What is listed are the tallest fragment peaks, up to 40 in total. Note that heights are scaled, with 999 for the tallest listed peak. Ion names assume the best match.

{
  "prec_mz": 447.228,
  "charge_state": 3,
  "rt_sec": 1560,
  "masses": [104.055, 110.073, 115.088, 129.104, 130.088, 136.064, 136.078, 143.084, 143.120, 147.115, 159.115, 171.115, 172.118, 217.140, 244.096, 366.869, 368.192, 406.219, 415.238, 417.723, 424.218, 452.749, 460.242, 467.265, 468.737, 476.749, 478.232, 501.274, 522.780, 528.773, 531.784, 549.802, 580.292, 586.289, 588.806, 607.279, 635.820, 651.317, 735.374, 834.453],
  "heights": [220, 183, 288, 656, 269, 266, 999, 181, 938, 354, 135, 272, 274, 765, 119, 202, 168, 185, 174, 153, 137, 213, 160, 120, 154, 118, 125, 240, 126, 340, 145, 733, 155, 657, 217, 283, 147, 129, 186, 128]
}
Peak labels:
y4: 478.232
y5 +E: 607.279
y6 +K: 735.374
y6++: 368.192
y7 +V: 834.453
y7++: 417.723
y8++ +V: 467.265
y9++ +E: 531.784
y10++ +N: 588.806
y9-H2O++: 522.780
y10-NH3++: 580.292
imm Y: 136.078
Potential peptides:
1) YNEVVKEDSTR (99%)
Mods: none
Monoisotopic mass: 1338.6416 Da
Share of listed intensity explained: 25%
Bond coverage: 7 of 10
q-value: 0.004
Protein match: Uncharacterized protein (RAK27_04780, A0AAW9JR22)
Protein positions: 88-98
Protein's organism: Carnobacterium maltaromaticum
Order not fixed by the main ion series: D8-R11

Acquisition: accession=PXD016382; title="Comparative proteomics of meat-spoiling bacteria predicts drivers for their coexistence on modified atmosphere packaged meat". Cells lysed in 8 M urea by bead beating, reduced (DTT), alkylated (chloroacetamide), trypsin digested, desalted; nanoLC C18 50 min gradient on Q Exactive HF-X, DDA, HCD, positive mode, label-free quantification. Sample details: material: bacterial cells; medium: meat simulation medium; time: exponential growth phase. The protein sample was treated with trypsin for digestion. Fragmentation was carried out by HCD, with Q Exactive HF-X as the instrument.